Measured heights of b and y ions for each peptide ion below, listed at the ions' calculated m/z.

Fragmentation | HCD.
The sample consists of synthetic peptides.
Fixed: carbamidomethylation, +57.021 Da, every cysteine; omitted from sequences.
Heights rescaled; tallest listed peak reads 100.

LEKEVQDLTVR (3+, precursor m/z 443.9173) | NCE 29
'175.119' '31.93' <y1>
'188.121' '1.12' <y3²⁺>
'243.134' '15.77' <b2>
'244.663' '1.93' <y4²⁺>
'250.639' '0.72' <b4²⁺>
'274.187' '19.63' <y2>
'300.174' '3.72' <b5²⁺>
'364.203' '2.38' <b6²⁺>
'371.229' '3.66' <b3>
'375.235' '100.00' <y3>
'421.716' '8.19' <b7²⁺>
'488.319' '51.95' <y4>
'500.271' '17.52' <b4>
'544.309' '33.94' <y9²⁺>
'599.340' '13.83' <b5>
'603.346' '94.29' <y5>
'608.830' '18.27' <y10²⁺>
'727.398' '2.73' <b6>
'731.405' '28.05' <y6>
'830.473' '22.71' <y7>
'842.425' '16.63' <b7>
'959.516' '23.49' <y8>

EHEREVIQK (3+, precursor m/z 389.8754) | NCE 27
'147.113' '62.60' <y1>
'267.109' '11.54' <b2>
'386.737' '28.34' <y6²⁺>
'388.255' '24.91' <y3>
'390.685' '27.37' <b6²⁺>
'447.227' '7.53' <b7²⁺>
'451.259' '100.00' <y7²⁺>
'519.788' '28.08' <y8²⁺>
'780.363' '24.87' <b6>
'893.448' '12.27' <b7>

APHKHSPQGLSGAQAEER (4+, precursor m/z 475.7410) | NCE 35
'169.097' '7.97' <b2>
'175.119' '24.30' <y1>
'252.624' '4.69' <y4²⁺>
'304.162' '40.94' <y2>
'433.204' '45.41' <y3>
'470.741' '8.78' <b9²⁺>
'504.241' '100.00' <y4>
'527.283' '14.25' <b10²⁺>
'570.799' '6.47' <b11²⁺>
'571.310' '6.26' <b5>
'599.310' '63.62' <b12²⁺>
'632.300' '23.99' <y5>
'634.828' '38.67' <b13²⁺>
'698.858' '5.57' <b14²⁺>

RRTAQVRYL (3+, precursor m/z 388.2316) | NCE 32
'132.102' '28.49' <y1>
'157.108' '21.79' <b2²⁺>
'207.632' '12.99' <b3²⁺>
'243.151' '12.82' <b4²⁺>
'295.165' '26.25' <y2>
'307.180' '67.72' <b5²⁺>
'356.714' '55.62' <b6²⁺>
'414.257' '45.83' <b3>
'434.765' '8.62' <b7²⁺>
'451.266' '50.34' <y3>
'485.294' '28.96' <b4>
'503.793' '11.37' <y8²⁺>
'516.297' '4.52' <b8²⁺>
'550.335' '100.00' <y4>
'613.353' '5.64' <b5>
'678.393' '54.30' <y5>
'712.421' '7.23' <b6>
'749.430' '30.49' <y6>
'850.478' '16.89' <y7>

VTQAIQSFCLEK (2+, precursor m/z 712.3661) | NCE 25
'147.113' '24.40' <y1>
'201.123' '18.47' <b2>
'276.155' '15.50' <y2>
'329.182' '22.00' <b3>
'389.239' '13.60' <y3>
'400.219' '71.48' <b4>
'456.218' '4.34' <y7²⁺>
'513.303' '28.30' <b5>
'548.279' '2.70' <y9²⁺>
'549.270' '24.45' <y4>
'612.308' '42.36' <y10²⁺>
'641.362' '9.25' <b6>
'662.832' '24.04' <y11²⁺>
'696.339' '20.41' <y5>
'728.394' '3.56' <b7>
'783.371' '69.14' <y6>
'875.462' '1.94' <b8>
'911.429' '100.00' <y7>
'1024.513' '74.32' <y8>
'1035.493' '3.11' <b9>
'1095.550' '83.84' <y9>
'1148.577' '6.51' <b10>
'1223.609' '20.09' <y10>
'1277.620' '3.70' <b11>
'1324.657' '4.28' <y11>

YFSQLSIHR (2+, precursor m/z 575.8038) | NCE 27
'175.119' '10.04' <y1>
'311.139' '26.61' <b2>
'312.178' '10.17' <y2>
'377.222' '1.66' <y6²⁺>
'398.171' '5.85' <b3>
'420.738' '26.61' <y7²⁺>
'425.262' '6.97' <y3>
'494.272' '22.31' <y8²⁺>
'512.294' '36.55' <y4>
'526.230' '4.06' <b4>
'625.378' '30.44' <y5>
'639.314' '2.91' <b5>
'726.346' '0.56' <b6>
'753.437' '17.03' <y6>
'839.430' '0.49' <b7>
'840.469' '100.00' <y7>
'976.489' '2.56' <b8>
'987.537' '10.30' <y8>

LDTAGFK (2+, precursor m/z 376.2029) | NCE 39
'147.113' '100.00' <y1>
'229.118' '15.19' <b2>
'294.181' '33.23' <y2>
'351.203' '54.00' <y3>
'422.240' '23.02' <y4>
'523.287' '28.66' <y5>
'638.314' '27.83' <y6>

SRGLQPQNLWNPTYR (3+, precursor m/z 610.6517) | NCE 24
'175.119' '5.73' <y1>
'268.645' '11.80' <y4²⁺>
'271.656' '4.67' <b5²⁺>
'320.182' '4.86' <b6²⁺>
'325.666' '6.38' <y5²⁺>
'384.212' '12.65' <b7²⁺>
'414.246' '7.62' <b4>
'418.706' '7.64' <y6²⁺>
'441.233' '43.63' <b8²⁺>
'497.775' '82.91' <b9²⁺>
'532.270' '6.92' <y8²⁺>
'536.283' '68.70' <y4>
'542.305' '100.00' <b5>
'590.815' '27.39' <b10²⁺>
'596.299' '7.56' <y9²⁺>
'644.825' '35.23' <y10²⁺>
'647.836' '15.22' <b11²⁺>
'650.326' '83.79' <y5>
'696.363' '5.48' <b12²⁺>
'765.397' '3.70' <y12²⁺>
'767.416' '11.40' <b7>
'828.418' '3.50' <b14²⁺>
'836.405' '92.04' <y6>
'881.459' '17.53' <b8>
'949.489' '13.34' <y7>
'994.543' '22.68' <b9>
'1063.532' '23.16' <y8>
'1180.622' '2.64' <b10>
'1294.665' '3.04' <b11>

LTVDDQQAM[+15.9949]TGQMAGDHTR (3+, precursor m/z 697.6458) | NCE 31
'175.119' '24.93' <y1>
'207.116' '3.25' <y3²⁺>
'215.139' '86.72' <b2>
'264.630' '3.36' <y4²⁺>
'276.167' '27.34' <y2>
'293.141' '6.14' <y5²⁺>
'328.659' '11.63' <y6²⁺>
'394.179' '15.19' <y7²⁺>
'413.226' '64.26' <y3>
'429.234' '10.19' <b4>
'486.719' '6.63' <y9²⁺>
'528.253' '18.03' <y4>
'537.243' '21.67' <y10²⁺>
'544.261' '9.38' <b5>
'585.274' '86.96' <y5>
'610.761' '14.23' <y11²⁺>
'646.280' '35.38' <y12²⁺>
'656.311' '100.00' <y6>
'672.320' '6.48' <b6>
'710.309' '19.37' <y13²⁺>
'774.338' '9.49' <y14²⁺>
'787.352' '83.20' <y7>
'800.378' '17.52' <b7>
'831.852' '23.32' <y15²⁺>
'871.416' '5.42' <b8>
'889.365' '61.23' <y16²⁺>
'915.410' '31.57' <y8>
'938.899' '50.00' <y17²⁺>
'972.432' '66.55' <y9>
'989.423' '24.51' <y18²⁺>
'1073.479' '54.00' <y10>
'1220.515' '24.38' <y11>
'1291.552' '23.01' <y12>
'1419.610' '4.17' <y13>

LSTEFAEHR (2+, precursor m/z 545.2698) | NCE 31
'175.119' '70.51' <y1>
'201.123' '53.37' <b2>
'302.171' '17.21' <b3>
'312.178' '47.44' <y2>
'394.688' '19.86' <y6²⁺>
'441.220' '32.74' <y3>
'445.212' '59.18' <y7²⁺>
'488.728' '48.85' <y8²⁺>
'512.258' '78.37' <y4>
'659.326' '100.00' <y5>
'788.369' '57.13' <y6>
'889.416' '70.17' <y7>
'976.448' '56.40' <y8>

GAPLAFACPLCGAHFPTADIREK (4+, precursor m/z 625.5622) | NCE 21
'129.066' '7.10' <b2>
'226.119' '14.72' <b3>
'273.174' '16.14' <y4²⁺>
'339.203' '17.58' <b4>
'410.240' '42.26' <b5>
'465.256' '3.85' <y8²⁺>
'545.341' '4.52' <y4>
'557.308' '16.24' <b6>
'571.291' '31.57' <y15³⁺>
'607.320' '18.48' <y10²⁺>
'624.635' '55.37' <y16³⁺>
'628.345' '10.27' <b7>
'648.314' '28.93' <y17³⁺>
'671.349' '12.00' <y12²⁺>
'697.336' '100.00' <y18³⁺>
'721.015' '81.01' <y19³⁺>
'751.364' '23.38' <y13²⁺>
'758.710' '15.71' <y20³⁺>
'788.376' '4.28' <b8>
'791.061' '36.72' <y21³⁺>
'807.906' '3.75' <y14²⁺>
'814.740' '3.24' <y22³⁺>
'856.433' '63.18' <y15²⁺>
'929.505' '3.20' <y8>
'936.448' '10.46' <y16²⁺>
'971.967' '6.64' <y17²⁺>